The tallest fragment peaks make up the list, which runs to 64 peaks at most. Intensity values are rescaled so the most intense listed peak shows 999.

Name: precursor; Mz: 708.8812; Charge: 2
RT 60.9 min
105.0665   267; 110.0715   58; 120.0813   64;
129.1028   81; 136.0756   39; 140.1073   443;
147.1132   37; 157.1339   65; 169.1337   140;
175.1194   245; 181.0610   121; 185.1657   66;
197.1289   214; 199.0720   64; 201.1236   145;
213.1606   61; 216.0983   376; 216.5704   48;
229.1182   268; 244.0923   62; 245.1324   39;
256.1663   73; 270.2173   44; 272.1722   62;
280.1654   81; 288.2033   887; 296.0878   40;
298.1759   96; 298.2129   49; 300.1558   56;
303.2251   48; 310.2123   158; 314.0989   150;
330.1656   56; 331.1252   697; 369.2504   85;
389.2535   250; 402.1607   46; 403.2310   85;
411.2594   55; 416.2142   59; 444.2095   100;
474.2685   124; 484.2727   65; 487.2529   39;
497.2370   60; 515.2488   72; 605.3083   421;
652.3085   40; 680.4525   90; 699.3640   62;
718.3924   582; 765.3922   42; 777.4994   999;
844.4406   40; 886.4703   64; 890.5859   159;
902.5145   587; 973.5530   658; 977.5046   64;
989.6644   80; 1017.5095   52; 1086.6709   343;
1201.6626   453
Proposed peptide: SQDLAK(+56.03)IMADIR, fairly high
Mods: propionylation on K6 | Chemical formula: C60H105N17O20S | Calculated monoisotopic mass: 1415.7443 Da | Bonds covered: 10 of 11 | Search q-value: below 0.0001 | Observed mass: 1415.748 Da
Assignments: 175.1194 -> y1, 199.0720 -> b2-NH3, 201.1236 -> int(DL-CO), 216.0983 -> b2, 229.1182 -> int(DL), 244.0923 -> int(QD), 245.1324 -> int(IM), 256.1663 -> int(AK(+56.03)), 270.2173 -> int(K(+56.03)I-CO), 288.2033 -> y2, 298.2129 -> int(K(+56.03)I), 300.1558 -> int(DLA), 314.0989 -> b3-NH3, 331.1252 -> b3, 369.2504 -> int(LAK(+56.03)), 403.2310 -> y3, 416.2142 -> a4, 444.2095 -> b4, 474.2685 -> y4, 487.2529 -> a5, 497.2370 -> b5-H2O, 515.2488 -> b5, 605.3083 -> y5, 699.3640 -> b6, 718.3924 -> y6, 902.5145 -> y7, 973.5530 -> y8, 1201.6626 -> y10

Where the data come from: Origin (species): Homo sapiens. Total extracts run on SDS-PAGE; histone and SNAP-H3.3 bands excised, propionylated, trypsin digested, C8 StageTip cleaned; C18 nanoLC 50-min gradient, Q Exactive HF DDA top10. Conditions of this sample: strain: U2OS; material: cells (histone gel bands from total extract). Digestion of the proteins employed trypsin. Setup: Q Exactive HF, HCD.